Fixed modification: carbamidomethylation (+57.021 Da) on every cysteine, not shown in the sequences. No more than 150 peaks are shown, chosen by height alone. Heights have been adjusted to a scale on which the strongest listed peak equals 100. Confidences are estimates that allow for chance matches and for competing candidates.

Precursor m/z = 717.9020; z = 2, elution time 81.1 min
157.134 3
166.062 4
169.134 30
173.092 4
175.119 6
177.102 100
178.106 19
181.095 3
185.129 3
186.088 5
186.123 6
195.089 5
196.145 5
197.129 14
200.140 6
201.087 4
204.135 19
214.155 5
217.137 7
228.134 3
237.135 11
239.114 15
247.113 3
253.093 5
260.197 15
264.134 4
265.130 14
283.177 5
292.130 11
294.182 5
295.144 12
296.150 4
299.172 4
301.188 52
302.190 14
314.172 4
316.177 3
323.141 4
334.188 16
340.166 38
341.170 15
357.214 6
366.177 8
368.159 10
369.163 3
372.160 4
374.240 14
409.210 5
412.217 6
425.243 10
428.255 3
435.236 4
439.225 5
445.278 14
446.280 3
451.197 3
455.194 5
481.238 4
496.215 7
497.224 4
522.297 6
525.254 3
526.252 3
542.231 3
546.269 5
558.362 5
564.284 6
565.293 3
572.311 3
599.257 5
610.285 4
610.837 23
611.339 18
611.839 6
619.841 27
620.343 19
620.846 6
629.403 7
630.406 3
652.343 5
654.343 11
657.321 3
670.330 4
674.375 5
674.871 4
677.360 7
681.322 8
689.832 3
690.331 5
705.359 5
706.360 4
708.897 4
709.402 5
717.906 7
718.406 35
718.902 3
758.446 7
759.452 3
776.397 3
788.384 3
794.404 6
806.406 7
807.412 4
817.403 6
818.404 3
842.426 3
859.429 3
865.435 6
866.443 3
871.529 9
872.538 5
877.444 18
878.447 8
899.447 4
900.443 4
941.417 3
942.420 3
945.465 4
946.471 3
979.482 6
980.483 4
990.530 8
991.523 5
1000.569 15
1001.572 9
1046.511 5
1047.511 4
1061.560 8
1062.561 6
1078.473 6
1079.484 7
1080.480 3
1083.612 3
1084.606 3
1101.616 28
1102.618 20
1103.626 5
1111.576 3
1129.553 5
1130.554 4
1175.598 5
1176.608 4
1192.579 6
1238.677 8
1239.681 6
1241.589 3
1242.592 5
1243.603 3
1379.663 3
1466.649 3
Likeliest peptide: PVHTELEALANLK, very strong
Modified residues: none | Chemical formula: C64H107N17O20 | Theoretical neutral mass: 1433.7878 Da | Explained intensity: 41% | Cleavages seen: 10 of 12 | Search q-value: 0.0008 | From protein: Exuperantia (692812, Q2F6A0) | Protein positions: 249-261 | Measured neutral mass: 1433.789 Da | Order taken from the database: P1-V2, L12-K13
Ion assignments: a2 = 169.134; y10 = 1101.616; y11(2+) = 619.841; y11-18(2+) = 610.837; y10 13C = 1102.618; y11(2+) 13C = 620.343; b8 = 877.444; y11-18(2+) 13C = 611.339; b3 = 334.188; y2 = 260.197; y9 = 1000.569; b2 = 197.129; y4 = 445.278; y3 = 374.240; int(HTE) = 368.159; y8 = 871.529; y9 13C = 1001.572; b9 = 990.530; b10 = 1061.560; b8 13C = 878.447; y11 = 1238.677; b7 = 806.406; prec(2+) = 717.906; b6 = 677.360; y6 = 629.403; y7 = 758.446; y11(2+) 13C2 = 620.846; y3-17 = 357.214; y11-18(2+) 13C2 = 611.839; b10 13C = 1062.561; y11 13C = 1239.681; b5 = 564.284; b8(2+) = 439.225; y5 = 558.362; b11 = 1175.598; y10 13C2 = 1103.626; prec-18(2+) 13C = 709.402; b5-18 = 546.269; y8 13C = 872.538; b4 = 435.236; prec-18(2+) = 708.897; b7 13C = 807.412; int(LEA) = 314.172; int(LAN) = 299.172; int(HTEL) = 481.238; b11 13C = 1176.608; y4-17 = 428.255; int(HTE) 13C = 369.163; y7 13C = 759.452; y4 13C = 446.280; b8-18 = 859.429; y6 13C = 630.406; y10-18 13C = 1084.606; b3-18 = 316.177; b5 13C = 565.293; y10-18 = 1083.612

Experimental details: In terms of species, the sample is from Bombyx mori. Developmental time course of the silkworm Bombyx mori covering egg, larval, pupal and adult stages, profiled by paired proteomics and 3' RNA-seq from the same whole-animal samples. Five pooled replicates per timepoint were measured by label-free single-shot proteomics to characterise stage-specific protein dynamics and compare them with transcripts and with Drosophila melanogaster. Experimental condition: material: whole animal; time: egg, freshly laid (white); stage: egg. Protease used: trypsin. Instrument used: Orbitrap Exploris 480. Fragmentation used: HCD.